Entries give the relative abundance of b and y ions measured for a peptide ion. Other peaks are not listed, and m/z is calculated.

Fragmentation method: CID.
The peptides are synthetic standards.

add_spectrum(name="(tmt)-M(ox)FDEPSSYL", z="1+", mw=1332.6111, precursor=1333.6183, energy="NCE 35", mz_values=[768.344, 1202.524, 639.301, 1039.460, 952.428, 957.420, 566.282, 524.274, 865.396, 695.325], intensity_values=[999, 839, 729, 300, 130, 130, 60, 40, 30, 20], assignment=["b4", "b8", "b3", "b7", "b6", "y8", "y5", "b2", "b5", "y6"])

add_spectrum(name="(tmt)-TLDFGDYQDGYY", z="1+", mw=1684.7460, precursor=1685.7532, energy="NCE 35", mz_values=[1284.595, 878.446, 1504.679, 559.329, 1169.568, 1341.616, 1041.509, 706.397, 763.419, 1127.432], intensity_values=[999, 529, 360, 210, 160, 120, 110, 60, 40, 10], assignment=["b9", "b6", "b11", "b3", "b8", "b10", "b7", "b4", "b5", "y9"])

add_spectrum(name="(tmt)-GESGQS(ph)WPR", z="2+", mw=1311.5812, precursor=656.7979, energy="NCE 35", mz_values=[458.251, 272.172, 416.234, 625.249, 897.361, 688.346, 503.266, 560.288, 1041.424, 810.329, 855.345, 377.158, 513.706, 1138.477, 287.192, 753.308], intensity_values=[999, 440, 260, 250, 190, 110, 80, 80, 60, 50, 40, 30, 30, 30, 20, 20], assignment=["y3", "y2", "b2", "y4", "y7", "b5", "b3", "b4", "b7", "y6", "b6", "y5^2+", "y8^2+", "b8", "b1", "y5"])

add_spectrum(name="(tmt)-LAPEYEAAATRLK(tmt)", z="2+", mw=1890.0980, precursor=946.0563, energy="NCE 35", mz_values=[1477.821, 414.291, 774.933, 1548.858, 376.276, 343.254, 959.620, 1251.726, 739.414, 640.387, 817.546, 701.880, 1088.662, 803.450, 888.583, 626.367, 758.422, 1003.530, 1515.837, 489.360, 1074.567, 746.509, 1402.753, 1145.604, 480.314, 544.835, 645.461, 1246.652, 1380.768, 444.795, 511.344], intensity_values=[999, 380, 350, 350, 310, 290, 270, 220, 210, 160, 160, 120, 120, 110, 110, 90, 90, 90, 90, 80, 80, 60, 60, 40, 30, 30, 30, 30, 20, 10, 10], assignment=["y11", "b2", "y12^2+", "y12", "y1", "b1", "y7", "y9", "y11^2+", "b4", "y5", "b11^2+", "y8", "b5", "y6", "y9^2+", "b12^2+", "b7", "b12", "y2", "b8", "y4", "b11", "b9", "y7^2+", "y8^2+", "y3", "b10", "y10", "y6^2+", "b3"])

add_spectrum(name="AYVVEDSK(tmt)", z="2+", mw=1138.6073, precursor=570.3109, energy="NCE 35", mz_values=[376.276, 707.377, 806.446, 578.335, 463.308, 334.176, 433.245, 453.261, 534.792, 235.108, 677.314, 764.346, 403.727, 905.514, 354.192], intensity_values=[999, 919, 709, 609, 599, 559, 539, 500, 330, 300, 250, 240, 130, 70, 50], assignment=["y1", "y4", "y5", "y3", "y2", "b3", "b4", "y6^2+", "y7^2+", "b2", "b6", "b7", "y5^2+", "y6", "y4^2+"])

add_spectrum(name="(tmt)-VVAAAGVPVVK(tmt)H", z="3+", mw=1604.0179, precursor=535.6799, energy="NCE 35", mz_values=[404.766, 797.508, 725.482, 698.440, 808.524, 513.335, 612.403, 570.381, 306.705, 711.471, 641.418, 156.077, 356.239, 454.300, 482.811, 499.344, 993.629, 518.329, 638.901], intensity_values=[999, 689, 549, 539, 500, 140, 110, 100, 90, 70, 50, 30, 20, 20, 20, 20, 20, 10, 10], assignment=["y5^2+", "b7", "b11^2+", "b6", "y5", "y2", "y3", "b4", "y3^2+", "y4", "b5", "y1", "y4^2+", "y6^2+", "y7^2+", "b3", "b9", "y8^2+", "y11^2+"])